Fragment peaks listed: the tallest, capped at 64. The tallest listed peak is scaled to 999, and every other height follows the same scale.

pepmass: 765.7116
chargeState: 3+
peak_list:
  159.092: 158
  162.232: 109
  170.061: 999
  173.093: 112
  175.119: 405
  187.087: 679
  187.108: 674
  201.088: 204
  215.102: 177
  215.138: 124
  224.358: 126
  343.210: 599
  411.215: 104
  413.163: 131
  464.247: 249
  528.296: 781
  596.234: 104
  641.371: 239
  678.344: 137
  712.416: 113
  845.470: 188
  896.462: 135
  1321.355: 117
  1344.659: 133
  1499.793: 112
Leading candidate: AEFM[Oxidation]TLWDGLTSTNALGQPAR
ID confidence: 0.90
Intensity explained: 45% | Cleavages seen: 8 of 20 | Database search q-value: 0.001 | Species: Sordaria macrospora | Residues whose order the peaks leave open: A1-E2, F3-T5, L6-S12, T13-N14, G17-Q18, P19-A20
Interpreted peaks: 175.119 is y1, 343.210 is y3, 528.296 is y5, 641.371 is y6, 712.416 is y7, 464.247 is y9 2+, 201.088 is b2, 596.234 is b5, 173.093 is a2, 215.138 is int(TL), 159.092 is imm W

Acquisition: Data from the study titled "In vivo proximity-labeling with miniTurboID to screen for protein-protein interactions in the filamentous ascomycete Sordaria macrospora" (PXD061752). The material is from Sordaria macrospora. Mycelium grown 3 days in BMM, biotin pulse; lysis, Strep-Tactin affinity capture of biotinylated proteins, SDS-PAGE, in-gel trypsin digestion, C18 StageTips; nanoLC C18 on Q Exactive HF, data-dependent top10 HCD; MaxQuant LFQ. Sample conditions: material: mycelium, biotin affinity-enriched proteins; medium: Biomalt maize medium. The proteins underwent trypsin digestion. Instrument of acquisition: Q Exactive HF. Fragment peaks have been charge-reduced to 1+ wherever their charge could be determined.